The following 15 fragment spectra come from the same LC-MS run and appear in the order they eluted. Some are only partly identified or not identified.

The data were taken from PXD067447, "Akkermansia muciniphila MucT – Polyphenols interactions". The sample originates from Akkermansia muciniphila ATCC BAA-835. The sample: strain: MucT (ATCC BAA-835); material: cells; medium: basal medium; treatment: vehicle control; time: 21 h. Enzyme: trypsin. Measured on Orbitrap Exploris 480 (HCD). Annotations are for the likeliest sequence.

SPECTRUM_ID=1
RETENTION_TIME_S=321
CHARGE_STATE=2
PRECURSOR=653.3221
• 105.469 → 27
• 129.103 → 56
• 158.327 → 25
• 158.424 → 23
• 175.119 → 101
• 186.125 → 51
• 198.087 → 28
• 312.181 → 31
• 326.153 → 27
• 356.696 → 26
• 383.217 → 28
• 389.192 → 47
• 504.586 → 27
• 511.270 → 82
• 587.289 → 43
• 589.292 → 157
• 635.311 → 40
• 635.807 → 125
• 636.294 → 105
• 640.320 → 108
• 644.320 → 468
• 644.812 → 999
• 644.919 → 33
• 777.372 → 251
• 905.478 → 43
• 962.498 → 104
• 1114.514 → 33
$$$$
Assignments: 175.119 = y1, 312.181 = y2, 383.217 = y3, 511.270 = y4, 640.320 = y5, 777.372 = y6, 389.192 = y6^2+, 905.478 = y7, 962.498 = y8, 589.292 = y10^2+, 198.087 = b2-H2O, 1114.514 = b10-NH3, 644.320 = precursor-H2O^2+, 644.812 = precursor-NH3^2+, 186.125 = int GK
Best hit: QSQGKHEQAHR [99%]
Theoretical neutral mass: 1304.6334 Da
Error: -2.9 ppm
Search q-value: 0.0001
Protein: Uncharacterized phage-associated protein-like protein (Amuc_2017, B2UP56)
Location: 134-144

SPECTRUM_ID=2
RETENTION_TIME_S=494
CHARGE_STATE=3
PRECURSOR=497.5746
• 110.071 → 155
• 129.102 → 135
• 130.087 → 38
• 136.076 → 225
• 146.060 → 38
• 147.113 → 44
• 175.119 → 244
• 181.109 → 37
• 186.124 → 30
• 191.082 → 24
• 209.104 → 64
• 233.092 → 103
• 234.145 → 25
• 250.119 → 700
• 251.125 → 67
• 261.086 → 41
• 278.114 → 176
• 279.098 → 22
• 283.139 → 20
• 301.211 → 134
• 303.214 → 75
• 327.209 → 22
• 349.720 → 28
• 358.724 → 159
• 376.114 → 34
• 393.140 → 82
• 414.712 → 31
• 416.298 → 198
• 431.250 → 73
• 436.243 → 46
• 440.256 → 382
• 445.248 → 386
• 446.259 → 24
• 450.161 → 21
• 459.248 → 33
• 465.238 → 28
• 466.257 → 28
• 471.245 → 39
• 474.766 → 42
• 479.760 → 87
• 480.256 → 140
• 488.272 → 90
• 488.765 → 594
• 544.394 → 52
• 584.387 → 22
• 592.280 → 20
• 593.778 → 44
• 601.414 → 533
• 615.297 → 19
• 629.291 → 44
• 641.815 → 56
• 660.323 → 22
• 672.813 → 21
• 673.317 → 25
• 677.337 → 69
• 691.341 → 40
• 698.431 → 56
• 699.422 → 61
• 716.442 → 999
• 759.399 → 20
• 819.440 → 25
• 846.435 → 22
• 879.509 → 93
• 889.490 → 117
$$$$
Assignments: 147.113 = y1, 234.145 = y2, 592.280 = y10^2+, 641.815 = y11^2+, 677.337 = y12^2+, 209.104 = b2, 283.139 = b5^2+, 593.778 = b10^2+, 629.291 = b11^2+, 672.813 = b12^2+, 129.102 = y1-H2O, 130.087 = y1-NH3, 181.109 = a2, 110.071 = imm H, 136.076 = imm Y, 673.317 = b12^2+ isotope
Best hit: HAVEQYRAQCASK [90%]
Theoretical neutral mass: 1489.7096 Da
Error: -5.1 ppm
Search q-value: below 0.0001
Protein: Leucine--tRNA ligase (leuS, B2UM29)
Location: 311-323

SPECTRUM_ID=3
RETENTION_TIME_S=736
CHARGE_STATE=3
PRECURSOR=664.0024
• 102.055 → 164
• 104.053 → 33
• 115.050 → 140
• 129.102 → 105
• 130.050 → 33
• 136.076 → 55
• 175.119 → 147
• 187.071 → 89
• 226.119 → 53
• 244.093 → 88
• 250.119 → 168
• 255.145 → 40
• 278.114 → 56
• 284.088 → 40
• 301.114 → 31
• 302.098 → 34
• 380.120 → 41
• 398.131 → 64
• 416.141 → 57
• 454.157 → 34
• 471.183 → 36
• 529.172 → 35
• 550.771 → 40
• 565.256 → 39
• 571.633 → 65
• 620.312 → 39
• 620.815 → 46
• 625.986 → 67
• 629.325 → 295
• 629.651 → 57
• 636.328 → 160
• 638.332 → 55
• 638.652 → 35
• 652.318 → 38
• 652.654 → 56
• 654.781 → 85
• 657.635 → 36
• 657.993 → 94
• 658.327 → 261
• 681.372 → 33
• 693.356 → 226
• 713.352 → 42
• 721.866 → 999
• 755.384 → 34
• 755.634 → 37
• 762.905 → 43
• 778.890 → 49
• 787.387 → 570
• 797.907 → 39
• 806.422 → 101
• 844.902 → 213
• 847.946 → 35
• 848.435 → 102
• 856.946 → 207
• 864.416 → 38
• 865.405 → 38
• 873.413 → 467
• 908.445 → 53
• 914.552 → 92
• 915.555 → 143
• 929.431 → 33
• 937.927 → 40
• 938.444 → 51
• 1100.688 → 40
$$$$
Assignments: 175.119 = y1, 638.332 = y5, 681.372 = y11^2+, 762.905 = y12^2+, 806.422 = y13^2+, 856.946 = y14^2+, 571.633 = y14^3+, 625.986 = y15^3+, 278.114 = b2, 908.445 = b15^2+, 797.907 = y13-NH3^2+, 847.946 = y14-H2O^2+, 848.435 = y14-NH3^2+, 250.119 = a2, 657.993 = precursor-H2O^3+, 658.327 = precursor-NH3^3+, 102.055 = imm E, 136.076 = imm Y
Best hit: NYTSYKERNPVGSYRR [90%]
Theoretical neutral mass: 1988.9817 Da
Error: +1.9 ppm
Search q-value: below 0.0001
Protein: beta-galactosidase (Amuc_0824, B2UQC2)
Location: 150-165

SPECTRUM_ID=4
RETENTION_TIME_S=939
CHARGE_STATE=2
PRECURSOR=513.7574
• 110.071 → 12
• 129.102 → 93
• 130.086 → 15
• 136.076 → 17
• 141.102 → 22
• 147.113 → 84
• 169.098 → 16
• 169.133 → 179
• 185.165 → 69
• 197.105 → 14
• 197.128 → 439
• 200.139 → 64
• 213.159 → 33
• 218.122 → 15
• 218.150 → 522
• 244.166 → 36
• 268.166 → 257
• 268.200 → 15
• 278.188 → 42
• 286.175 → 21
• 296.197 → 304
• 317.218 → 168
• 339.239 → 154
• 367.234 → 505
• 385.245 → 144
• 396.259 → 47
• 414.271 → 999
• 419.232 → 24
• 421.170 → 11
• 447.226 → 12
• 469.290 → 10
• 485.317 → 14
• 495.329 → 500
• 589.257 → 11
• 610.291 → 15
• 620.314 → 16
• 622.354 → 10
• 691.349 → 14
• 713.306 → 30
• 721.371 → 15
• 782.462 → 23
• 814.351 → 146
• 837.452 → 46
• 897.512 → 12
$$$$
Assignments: 447.226 = y4, 610.291 = y5, 713.306 = y6, 814.351 = y7, 213.159 = b2, 296.197 = b3-H2O, 185.165 = a2, 136.076 = imm Y
Best hit: LVTCYTGNR [90%]
Theoretical neutral mass: 1025.4964 Da
Error: +3.7 ppm
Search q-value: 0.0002
Protein: protein-tyrosine-phosphatase (Amuc_1697, B2UM71)
Location: 108-116

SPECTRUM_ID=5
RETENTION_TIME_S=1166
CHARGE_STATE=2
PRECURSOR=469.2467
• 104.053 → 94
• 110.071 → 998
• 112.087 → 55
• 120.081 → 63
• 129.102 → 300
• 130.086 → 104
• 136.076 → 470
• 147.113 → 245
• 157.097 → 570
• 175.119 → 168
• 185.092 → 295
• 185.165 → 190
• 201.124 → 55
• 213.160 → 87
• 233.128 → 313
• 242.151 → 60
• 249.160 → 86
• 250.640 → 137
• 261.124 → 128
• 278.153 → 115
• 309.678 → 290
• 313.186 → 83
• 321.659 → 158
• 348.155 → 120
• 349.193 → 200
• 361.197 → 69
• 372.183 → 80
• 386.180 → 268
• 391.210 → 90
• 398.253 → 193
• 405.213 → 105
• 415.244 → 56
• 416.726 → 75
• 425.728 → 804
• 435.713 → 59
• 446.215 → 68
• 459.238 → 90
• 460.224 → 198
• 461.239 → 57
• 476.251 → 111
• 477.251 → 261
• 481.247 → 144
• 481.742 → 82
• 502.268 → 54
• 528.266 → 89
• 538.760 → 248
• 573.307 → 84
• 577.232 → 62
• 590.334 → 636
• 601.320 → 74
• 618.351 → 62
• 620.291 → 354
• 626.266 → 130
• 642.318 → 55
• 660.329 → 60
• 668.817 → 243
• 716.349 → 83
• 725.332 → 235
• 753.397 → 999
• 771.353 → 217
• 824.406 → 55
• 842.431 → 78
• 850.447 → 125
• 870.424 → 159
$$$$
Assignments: 147.113 = y1, 278.153 = y2, 349.193 = y3, 477.251 = y4, 590.334 = y5, 753.397 = y6, 850.447 = y7, 425.728 = y7^2+, 185.092 = b2, 348.155 = b3, 461.239 = b4, 660.329 = b6, 129.102 = y1-H2O, 130.086 = y1-NH3, 261.124 = y2-NH3, 459.238 = y4-H2O, 460.224 = y4-NH3, 573.307 = y5-NH3, 642.318 = b6-H2O, 157.097 = a2, 242.151 = int LQ, 313.186 = int LQA, 405.213 = int YLQ, 476.251 = int YLQA, 502.268 = int PYLQ, 104.053 = imm M, 136.076 = imm Y
Best hit: SPYLQAMK [99%]
Theoretical neutral mass: 936.4739 Da
Error: +5.3 ppm
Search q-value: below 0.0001
Protein: chitinase (Amuc_2164, B2UPU3)
Location: 395-402
Likely co-fragmented peptide: RFSHNEVHPYDEVDWTRR [z=5] - 175.119 = y1, 391.210 = b3, 528.266 = b4, 618.351 = y4, 771.353 = b6, 870.424 = b7

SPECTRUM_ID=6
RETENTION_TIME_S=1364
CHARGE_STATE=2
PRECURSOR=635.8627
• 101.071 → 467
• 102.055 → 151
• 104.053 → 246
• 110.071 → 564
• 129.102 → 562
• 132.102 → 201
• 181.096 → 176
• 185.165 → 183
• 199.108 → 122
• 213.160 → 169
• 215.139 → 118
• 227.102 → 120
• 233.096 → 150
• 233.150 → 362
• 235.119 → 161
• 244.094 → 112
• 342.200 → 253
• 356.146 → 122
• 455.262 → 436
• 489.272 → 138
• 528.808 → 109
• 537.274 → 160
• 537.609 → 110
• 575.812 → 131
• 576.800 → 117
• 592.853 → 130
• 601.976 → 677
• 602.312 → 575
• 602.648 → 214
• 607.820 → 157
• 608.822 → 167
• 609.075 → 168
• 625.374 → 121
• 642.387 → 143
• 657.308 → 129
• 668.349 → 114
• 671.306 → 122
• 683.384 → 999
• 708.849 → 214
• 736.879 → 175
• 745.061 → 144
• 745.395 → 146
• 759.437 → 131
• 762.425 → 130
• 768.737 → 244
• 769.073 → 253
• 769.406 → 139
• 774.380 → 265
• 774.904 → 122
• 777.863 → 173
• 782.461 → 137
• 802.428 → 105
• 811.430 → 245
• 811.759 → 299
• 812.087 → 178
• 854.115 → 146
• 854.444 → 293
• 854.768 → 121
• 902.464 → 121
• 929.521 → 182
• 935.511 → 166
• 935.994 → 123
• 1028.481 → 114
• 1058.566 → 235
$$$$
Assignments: 683.384 = y6, 782.461 = y7, 929.521 = y8, 1058.566 = y9, 213.160 = b2, 342.200 = b3, 489.272 = b4, 185.165 = a2, 102.055 = imm E
Best hit: VLEFVPGEKPR [90%]
Theoretical neutral mass: 1269.7081 Da
Error: +2.1 ppm
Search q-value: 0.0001
Protein: ABC transporter related (Amuc_1027, B2UQW8)
Location: 511-521

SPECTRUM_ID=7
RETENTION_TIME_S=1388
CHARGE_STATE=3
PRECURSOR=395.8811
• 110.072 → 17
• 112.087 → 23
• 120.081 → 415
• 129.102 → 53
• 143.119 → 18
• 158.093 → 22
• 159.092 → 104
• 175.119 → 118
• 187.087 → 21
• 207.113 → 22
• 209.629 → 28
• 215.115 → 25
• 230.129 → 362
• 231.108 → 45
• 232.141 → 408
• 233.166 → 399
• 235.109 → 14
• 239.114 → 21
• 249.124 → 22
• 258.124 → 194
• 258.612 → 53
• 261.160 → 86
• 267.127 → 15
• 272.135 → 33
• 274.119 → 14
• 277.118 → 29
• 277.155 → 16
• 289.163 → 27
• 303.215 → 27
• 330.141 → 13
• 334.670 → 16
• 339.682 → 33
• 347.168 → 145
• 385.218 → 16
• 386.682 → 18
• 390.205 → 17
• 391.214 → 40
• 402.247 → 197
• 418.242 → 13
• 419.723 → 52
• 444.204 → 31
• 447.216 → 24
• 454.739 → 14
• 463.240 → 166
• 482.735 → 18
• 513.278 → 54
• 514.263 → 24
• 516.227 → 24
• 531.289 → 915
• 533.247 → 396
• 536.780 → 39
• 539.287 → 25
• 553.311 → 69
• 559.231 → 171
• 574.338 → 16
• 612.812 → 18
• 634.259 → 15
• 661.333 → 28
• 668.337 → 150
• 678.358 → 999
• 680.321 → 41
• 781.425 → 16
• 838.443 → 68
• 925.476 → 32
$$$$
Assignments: 175.119 = y1, 303.215 = y2, 553.311 = y4, 277.155 = y4^2+, 668.337 = y5, 334.670 = y5^2+, 781.425 = y6, 391.214 = y6^2+, 838.443 = y7, 419.723 = y7^2+, 925.476 = y8, 463.240 = y8^2+, 536.780 = y9^2+, 261.160 = b2, 158.093 = y1-NH3, 233.166 = a2, 390.205 = precursor-NH3^3+, 112.087 = imm R-NH3, 120.081 = imm F
Best hit: LFSGLDSYKR [99%]
Theoretical neutral mass: 1184.6190 Da
Error: +2.1 ppm
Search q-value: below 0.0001
Protein: Oxidoreductase domain protein (Amuc_1216, B2URF6)
Location: 100-109

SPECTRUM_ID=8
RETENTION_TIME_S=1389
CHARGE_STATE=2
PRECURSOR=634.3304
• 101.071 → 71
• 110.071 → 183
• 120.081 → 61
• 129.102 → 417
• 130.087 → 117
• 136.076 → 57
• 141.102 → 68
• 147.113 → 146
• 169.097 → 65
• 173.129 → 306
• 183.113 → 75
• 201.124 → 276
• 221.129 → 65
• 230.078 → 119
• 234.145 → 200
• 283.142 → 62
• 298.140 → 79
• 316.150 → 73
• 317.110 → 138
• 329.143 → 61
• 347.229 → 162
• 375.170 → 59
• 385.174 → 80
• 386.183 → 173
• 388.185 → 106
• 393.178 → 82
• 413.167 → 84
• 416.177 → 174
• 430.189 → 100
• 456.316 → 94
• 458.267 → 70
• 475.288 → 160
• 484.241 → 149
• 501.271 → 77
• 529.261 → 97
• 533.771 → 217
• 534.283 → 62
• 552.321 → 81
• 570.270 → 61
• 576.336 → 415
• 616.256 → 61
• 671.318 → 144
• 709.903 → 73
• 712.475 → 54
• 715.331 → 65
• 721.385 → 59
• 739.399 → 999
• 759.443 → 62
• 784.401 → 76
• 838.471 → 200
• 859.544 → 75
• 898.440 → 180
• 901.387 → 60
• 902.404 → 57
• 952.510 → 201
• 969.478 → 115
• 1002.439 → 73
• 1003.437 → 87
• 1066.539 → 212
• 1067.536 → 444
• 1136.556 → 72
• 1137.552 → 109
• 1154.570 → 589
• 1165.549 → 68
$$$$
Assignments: 147.113 = y1, 234.145 = y2, 347.229 = y3, 475.288 = y4, 576.336 = y5, 739.399 = y6, 838.471 = y7, 952.510 = y8, 1067.536 = y9, 1154.570 = y10, 201.124 = b2, 316.150 = b3, 430.189 = b4, 529.261 = b5, 129.102 = y1-H2O, 130.087 = y1-NH3, 721.385 = y6-H2O, 1136.556 = y10-H2O, 1137.552 = y10-NH3, 183.113 = b2-H2O, 298.140 = b3-H2O, 413.167 = b4-NH3, 173.129 = a2, 230.078 = int DN, 317.110 = int SDN, 393.178 = int YTQ, 416.177 = int SDNV, 101.071 = imm Q, 136.076 = imm Y
Best hit: ISDNVYTQLSK [99%]
Theoretical neutral mass: 1266.6456 Da
Error: +0.5 ppm
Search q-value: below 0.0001
Protein: Band 7 protein (Amuc_1175, B2URB5)
Location: 179-189
Likely co-fragmented peptide: TTPANLTYMTR [z=2] - 570.270 = y4, 671.318 = y5, 784.401 = y6, 898.440 = y7, 969.478 = y8, 1066.539 = y9

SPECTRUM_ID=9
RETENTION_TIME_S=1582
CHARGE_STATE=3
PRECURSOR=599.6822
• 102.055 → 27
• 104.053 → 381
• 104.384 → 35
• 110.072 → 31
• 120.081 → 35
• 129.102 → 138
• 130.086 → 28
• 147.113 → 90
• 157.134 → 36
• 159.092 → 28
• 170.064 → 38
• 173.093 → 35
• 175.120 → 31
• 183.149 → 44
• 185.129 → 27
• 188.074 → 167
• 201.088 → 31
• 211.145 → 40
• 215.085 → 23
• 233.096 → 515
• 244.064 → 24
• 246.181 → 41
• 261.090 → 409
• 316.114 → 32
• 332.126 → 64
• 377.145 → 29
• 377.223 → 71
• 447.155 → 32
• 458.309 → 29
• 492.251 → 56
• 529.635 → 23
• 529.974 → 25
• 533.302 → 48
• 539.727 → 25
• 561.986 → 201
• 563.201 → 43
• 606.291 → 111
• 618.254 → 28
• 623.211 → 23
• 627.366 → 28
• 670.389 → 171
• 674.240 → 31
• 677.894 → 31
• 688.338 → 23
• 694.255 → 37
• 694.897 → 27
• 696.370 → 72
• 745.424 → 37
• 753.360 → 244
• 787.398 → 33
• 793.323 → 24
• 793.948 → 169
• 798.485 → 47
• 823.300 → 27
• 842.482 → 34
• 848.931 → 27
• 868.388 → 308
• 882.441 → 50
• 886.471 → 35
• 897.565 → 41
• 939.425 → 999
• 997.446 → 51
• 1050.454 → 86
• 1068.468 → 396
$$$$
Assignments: 175.120 = y1, 458.309 = y4, 670.389 = y6, 798.485 = y7, 694.897 = y13^2+, 745.424 = y14^2+, 793.948 = y15^2+, 529.635 = y15^3+, 842.482 = y16^2+, 561.986 = y16^3+, 211.145 = b2, 183.149 = a2, 529.974 = y15^3+ isotope
Best hit: IPPTTGAYVVKPDGIIR [90%]
Theoretical neutral mass: 1796.0196 Da
Error: +2.9 ppm
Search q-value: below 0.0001
Protein: Extracellular solute-binding protein family 5 (Amuc_1853, B2UN56)
Location: 299-315
Likely co-fragmented peptide: MEADFNDMVK [z=2] - 147.113 = y1, 246.181 = y2, 261.090 = b2, 332.126 = b3, 377.223 = y3, 447.155 = b4, 492.251 = y4, 606.291 = y5, 753.360 = y6, 823.300 = b7, 868.388 = y7, 939.425 = y8, 1068.468 = y9

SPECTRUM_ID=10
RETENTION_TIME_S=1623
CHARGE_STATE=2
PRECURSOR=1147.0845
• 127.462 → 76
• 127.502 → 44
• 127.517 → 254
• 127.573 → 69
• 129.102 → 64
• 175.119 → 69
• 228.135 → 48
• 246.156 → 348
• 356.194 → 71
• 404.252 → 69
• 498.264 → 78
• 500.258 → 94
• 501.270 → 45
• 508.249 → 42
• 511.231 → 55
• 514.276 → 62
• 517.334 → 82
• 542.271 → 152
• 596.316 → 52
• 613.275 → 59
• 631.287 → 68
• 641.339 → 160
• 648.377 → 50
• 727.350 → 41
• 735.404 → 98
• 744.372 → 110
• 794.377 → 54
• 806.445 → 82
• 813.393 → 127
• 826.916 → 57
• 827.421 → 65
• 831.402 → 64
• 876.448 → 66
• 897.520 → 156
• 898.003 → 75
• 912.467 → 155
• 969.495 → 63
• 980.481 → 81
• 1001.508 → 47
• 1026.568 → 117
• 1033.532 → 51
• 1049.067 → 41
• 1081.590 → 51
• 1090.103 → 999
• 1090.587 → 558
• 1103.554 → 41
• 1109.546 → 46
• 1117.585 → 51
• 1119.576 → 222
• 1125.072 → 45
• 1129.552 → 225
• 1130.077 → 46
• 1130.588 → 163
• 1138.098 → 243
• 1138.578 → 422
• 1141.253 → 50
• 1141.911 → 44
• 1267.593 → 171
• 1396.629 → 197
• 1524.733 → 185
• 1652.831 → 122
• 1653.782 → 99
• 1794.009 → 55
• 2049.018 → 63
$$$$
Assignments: 175.119 = y1, 246.156 = y2, 508.249 = y4, 794.377 = y7, 980.481 = y9, 1267.593 = y12, 1396.629 = y13, 1524.733 = y14, 1652.831 = y15, 826.916 = y15^2+, 876.448 = y16^2+, 969.495 = y17^2+, 1033.532 = y18^2+, 228.135 = b3, 356.194 = b4, 542.271 = b5, 641.339 = b6, 897.520 = b8, 1026.568 = b9, 2049.018 = y18-NH3, 1109.546 = y20-H2O^2+, 514.276 = a5, 1138.098 = precursor-H2O^2+, 1138.578 = precursor-NH3^2+, 827.421 = y15^2+ isotope
Best hit: GGLQWVKKEGTESVNTAFDAR [99%]
Theoretical neutral mass: 2292.1499 Da
Error: +2.0 ppm
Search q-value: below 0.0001
Protein: Sulfatase (Amuc_0451, B2UNH7)
Location: 271-291

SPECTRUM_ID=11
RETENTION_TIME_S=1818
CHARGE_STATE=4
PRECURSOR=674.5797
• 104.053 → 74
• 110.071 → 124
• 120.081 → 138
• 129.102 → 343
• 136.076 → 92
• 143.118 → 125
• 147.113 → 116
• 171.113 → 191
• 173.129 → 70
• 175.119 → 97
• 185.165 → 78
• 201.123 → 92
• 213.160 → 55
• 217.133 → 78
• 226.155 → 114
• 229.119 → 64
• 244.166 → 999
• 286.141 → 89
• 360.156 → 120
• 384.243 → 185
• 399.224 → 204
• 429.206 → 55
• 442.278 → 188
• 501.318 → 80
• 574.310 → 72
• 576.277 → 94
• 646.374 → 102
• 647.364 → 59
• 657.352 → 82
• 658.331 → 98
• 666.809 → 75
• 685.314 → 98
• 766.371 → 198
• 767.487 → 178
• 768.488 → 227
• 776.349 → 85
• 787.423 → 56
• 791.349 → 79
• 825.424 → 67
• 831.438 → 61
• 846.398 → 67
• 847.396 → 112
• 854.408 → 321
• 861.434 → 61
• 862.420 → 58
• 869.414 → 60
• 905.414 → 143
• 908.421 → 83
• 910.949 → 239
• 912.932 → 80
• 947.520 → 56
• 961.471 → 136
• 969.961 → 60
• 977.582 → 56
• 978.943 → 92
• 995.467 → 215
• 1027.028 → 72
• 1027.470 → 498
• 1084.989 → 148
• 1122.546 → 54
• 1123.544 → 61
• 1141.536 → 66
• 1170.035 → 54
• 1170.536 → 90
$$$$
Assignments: 147.113 = y1, 244.166 = y2, 869.414 = y15^2+, 912.932 = y16^2+, 766.371 = y20^3+, 171.113 = b2, 399.224 = b4, 129.102 = y1-H2O, 226.155 = y2-H2O, 143.118 = a2, 286.141 = int GLD, 360.156 = int DPF, 104.053 = imm M, 110.071 = imm H, 120.081 = imm F
Best hit: LGLDPFDLSGETHRMHAM[Oxidation]QLADPK [55%] or LGLDPFDLSGETHRM[Oxidation]HAMQLADPK [30%]
Too few site-determining ions to place the modification firmly.
Protein: Non-specific serine/threonine protein kinase (Amuc_1769, B2UMN1)
Location: 641-664

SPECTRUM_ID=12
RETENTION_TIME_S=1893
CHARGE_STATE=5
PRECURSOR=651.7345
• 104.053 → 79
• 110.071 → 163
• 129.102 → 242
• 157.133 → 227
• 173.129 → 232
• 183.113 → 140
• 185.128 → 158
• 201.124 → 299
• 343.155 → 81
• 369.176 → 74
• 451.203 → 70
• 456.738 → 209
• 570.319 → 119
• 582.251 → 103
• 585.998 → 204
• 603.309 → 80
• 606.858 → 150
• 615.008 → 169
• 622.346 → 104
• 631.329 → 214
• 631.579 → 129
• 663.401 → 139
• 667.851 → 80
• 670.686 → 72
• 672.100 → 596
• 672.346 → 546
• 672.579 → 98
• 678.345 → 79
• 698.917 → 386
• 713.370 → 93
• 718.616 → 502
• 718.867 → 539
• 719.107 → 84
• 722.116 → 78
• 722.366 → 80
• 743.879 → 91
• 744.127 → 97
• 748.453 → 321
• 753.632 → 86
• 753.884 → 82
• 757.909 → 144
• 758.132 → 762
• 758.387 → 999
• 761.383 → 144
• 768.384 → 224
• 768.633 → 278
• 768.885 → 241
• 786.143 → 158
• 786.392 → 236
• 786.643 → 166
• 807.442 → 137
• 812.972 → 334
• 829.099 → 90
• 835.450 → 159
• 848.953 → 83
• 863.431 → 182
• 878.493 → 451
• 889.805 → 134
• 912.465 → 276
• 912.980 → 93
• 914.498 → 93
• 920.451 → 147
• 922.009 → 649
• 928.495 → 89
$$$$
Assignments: 912.465 = y7, 456.738 = y7^2+, 570.319 = y9^2+, 757.909 = y12^2+, 807.442 = y13^2+, 829.099 = y22^3+, 185.128 = b2, 157.133 = a2, 110.071 = imm H
Best hit: IAGEGDAGVHGGPTGDLHVFIDVKPHDIFQR [60%]

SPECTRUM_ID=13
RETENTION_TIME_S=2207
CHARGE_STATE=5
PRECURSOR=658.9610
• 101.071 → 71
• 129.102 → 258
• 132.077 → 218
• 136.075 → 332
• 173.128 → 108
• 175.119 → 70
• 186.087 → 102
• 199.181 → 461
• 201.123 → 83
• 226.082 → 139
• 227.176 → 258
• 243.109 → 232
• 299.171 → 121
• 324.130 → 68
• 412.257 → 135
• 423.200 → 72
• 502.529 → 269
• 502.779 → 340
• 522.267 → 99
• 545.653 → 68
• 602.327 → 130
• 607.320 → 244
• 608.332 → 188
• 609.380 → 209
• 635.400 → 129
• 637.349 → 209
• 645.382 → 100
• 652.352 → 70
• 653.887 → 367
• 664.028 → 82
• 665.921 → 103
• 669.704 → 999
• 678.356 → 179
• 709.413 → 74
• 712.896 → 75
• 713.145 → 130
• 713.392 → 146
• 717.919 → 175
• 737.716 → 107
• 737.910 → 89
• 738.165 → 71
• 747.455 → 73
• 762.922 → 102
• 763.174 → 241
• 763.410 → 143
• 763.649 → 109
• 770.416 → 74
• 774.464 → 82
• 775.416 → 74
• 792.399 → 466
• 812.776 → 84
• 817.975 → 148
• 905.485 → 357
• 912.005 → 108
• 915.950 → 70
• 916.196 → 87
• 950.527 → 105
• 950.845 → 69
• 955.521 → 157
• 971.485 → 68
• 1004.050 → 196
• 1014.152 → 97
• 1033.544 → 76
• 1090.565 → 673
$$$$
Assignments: 175.119 = y1, 653.887 = y11^2+, 717.919 = y12^2+, 774.464 = y13^2+, 817.975 = y14^2+, 545.653 = y14^3+, 912.005 = y16^2+, 608.332 = y16^3+, 955.521 = y17^2+, 637.349 = y17^3+, 1004.050 = y18^2+, 669.704 = y18^3+, 812.776 = y22^3+, 243.109 = b2, 645.382 = y11-NH3^2+, 709.413 = y12-NH3^2+, 226.082 = b2-NH3, 101.071 = imm Q
Best hit: NQTVADIIKDSVPSGMSIQPGDRVQLLRPR [90%]
Theoretical neutral mass: 3289.7565 Da
Error: +3.7 ppm
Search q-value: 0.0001
Protein: Uncharacterized protein (Amuc_1230, B2URH0)
Location: 238-267

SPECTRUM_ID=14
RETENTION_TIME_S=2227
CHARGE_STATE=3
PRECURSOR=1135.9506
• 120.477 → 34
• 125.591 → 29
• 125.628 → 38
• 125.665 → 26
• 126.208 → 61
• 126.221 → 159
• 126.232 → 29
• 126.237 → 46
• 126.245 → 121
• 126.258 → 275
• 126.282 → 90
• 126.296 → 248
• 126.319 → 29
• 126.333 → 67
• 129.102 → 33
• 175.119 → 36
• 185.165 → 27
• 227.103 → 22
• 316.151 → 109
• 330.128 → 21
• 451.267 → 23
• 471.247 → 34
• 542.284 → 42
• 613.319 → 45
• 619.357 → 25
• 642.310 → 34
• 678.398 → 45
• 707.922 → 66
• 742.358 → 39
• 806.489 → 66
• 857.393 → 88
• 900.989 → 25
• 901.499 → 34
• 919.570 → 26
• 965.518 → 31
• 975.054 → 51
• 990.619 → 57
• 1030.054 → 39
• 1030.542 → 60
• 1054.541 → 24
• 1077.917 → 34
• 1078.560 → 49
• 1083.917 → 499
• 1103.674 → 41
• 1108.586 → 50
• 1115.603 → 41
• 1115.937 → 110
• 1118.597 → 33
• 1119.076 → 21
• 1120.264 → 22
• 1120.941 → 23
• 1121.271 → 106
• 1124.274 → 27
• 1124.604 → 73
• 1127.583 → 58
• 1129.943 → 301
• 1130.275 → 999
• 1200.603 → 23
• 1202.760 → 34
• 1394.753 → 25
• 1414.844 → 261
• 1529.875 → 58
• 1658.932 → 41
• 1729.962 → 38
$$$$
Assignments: 175.119 = y1, 619.357 = y5, 901.499 = y16^2+, 975.054 = y17^2+, 1054.541 = b19^2+, 1118.597 = b20^2+, 1129.943 = precursor-H2O^3+, 1130.275 = precursor-NH3^3+
Best hit: LRITGSQATPCISEFSLFRQPAGAVRPSIFR [60%]

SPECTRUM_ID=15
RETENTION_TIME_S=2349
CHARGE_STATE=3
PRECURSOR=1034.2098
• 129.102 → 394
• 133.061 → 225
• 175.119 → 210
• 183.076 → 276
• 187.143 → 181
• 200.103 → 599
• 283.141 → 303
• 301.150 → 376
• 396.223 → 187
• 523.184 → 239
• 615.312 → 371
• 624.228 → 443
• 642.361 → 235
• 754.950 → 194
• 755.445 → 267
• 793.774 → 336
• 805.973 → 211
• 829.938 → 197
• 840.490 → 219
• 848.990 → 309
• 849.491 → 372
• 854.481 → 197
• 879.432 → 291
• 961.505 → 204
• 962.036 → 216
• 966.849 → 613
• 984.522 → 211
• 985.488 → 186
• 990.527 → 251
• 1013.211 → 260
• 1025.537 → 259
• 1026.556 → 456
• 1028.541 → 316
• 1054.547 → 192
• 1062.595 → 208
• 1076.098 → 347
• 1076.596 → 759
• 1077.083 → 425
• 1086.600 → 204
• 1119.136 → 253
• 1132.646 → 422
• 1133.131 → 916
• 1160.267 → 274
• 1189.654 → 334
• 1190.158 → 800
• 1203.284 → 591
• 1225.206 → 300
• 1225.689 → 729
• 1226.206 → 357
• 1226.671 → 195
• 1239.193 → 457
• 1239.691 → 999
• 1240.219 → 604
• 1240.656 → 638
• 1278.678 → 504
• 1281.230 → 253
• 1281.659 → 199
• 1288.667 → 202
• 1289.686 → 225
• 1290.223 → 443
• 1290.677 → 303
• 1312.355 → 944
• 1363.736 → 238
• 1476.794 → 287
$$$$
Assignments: 133.061 = y1, 523.184 = y5, 624.228 = y6, 615.312 = b5, 754.950 = b14^2+, 848.990 = b16^2+, 962.036 = b18^2+, 1026.556 = b19^2+, 1076.098 = b20^2+, 1132.646 = b21^2+, 1189.654 = b22^2+, 1239.193 = b23^2+, 187.143 = a2, 1028.541 = precursor-NH3^3+, 755.445 = b14^2+ isotope, 849.491 = b16^2+ isotope, 1076.596 = b20^2+ isotope, 1190.158 = b22^2+ isotope, 1239.691 = b23^2+ isotope
Best hit: TLREDGVRKVLAGLTSPEEVLNVTM[Oxidation]GDAN [90%]
Theoretical neutral mass: 3099.5870 Da
Error: +6.6 ppm
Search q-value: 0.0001
Protein: Type II secretion system protein E (Amuc_1586, B2ULL9)
Location: 518-546